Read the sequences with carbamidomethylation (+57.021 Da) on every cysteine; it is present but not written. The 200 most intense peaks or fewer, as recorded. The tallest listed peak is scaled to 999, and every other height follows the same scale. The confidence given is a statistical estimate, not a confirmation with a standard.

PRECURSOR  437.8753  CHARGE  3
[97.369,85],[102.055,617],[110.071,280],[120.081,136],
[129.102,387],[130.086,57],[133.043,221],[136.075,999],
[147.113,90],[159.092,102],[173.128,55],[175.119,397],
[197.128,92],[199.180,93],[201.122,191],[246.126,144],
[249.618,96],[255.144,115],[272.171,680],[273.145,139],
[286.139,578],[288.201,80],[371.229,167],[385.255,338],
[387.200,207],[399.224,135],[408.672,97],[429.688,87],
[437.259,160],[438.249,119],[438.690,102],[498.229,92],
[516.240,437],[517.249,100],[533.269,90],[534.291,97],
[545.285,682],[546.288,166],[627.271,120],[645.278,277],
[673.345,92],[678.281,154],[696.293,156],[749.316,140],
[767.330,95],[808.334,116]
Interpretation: EGHSLDGACIPR
How sure: 0.99
Elemental formula: C53H86N18O19S
Mass error: +0.3 ppm
Explained intensity: 52%
Bond coverage: 6 of 11
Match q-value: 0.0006
Protein's organism: Homo sapiens
Precursor neutral mass: 1310.604 Da
Residues whose order the peaks leave open: E1-D6
Annotation:
  545.29 y4
  272.17 y2
  102.06 a1
  286.14 internal LDG
  175.12 y1
  385.26 y3
  110.07 imm H
  133.04 imm C(cam)
  201.12 internal SL
  546.29 y4 13C
  696.29 b7
  678.28 b7-H2O
  749.32 b8-H2O
  273.15 y4^2
  255.14 y2-NH3
  767.33 b8
  673.35 y6
  173.13 internal SL-CO

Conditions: The sample was obtained from Homo sapiens. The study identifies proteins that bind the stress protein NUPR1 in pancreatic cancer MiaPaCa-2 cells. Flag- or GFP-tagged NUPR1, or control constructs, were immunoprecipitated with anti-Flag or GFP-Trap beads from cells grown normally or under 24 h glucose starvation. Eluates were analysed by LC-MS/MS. Recorded for this sample: strain: MiaPaCa-2; material: cell lysate immunoprecipitate; genotype: GFP-NUPR1 overexpression; treatment: control (complete DMEM); time: 24 h; extract: anti-GFP immunoprecipitation (GFP-Trap). enzyme=trypsin. The measurements used Q Exactive Plus as the mass spectrometer and HCD for fragmentation.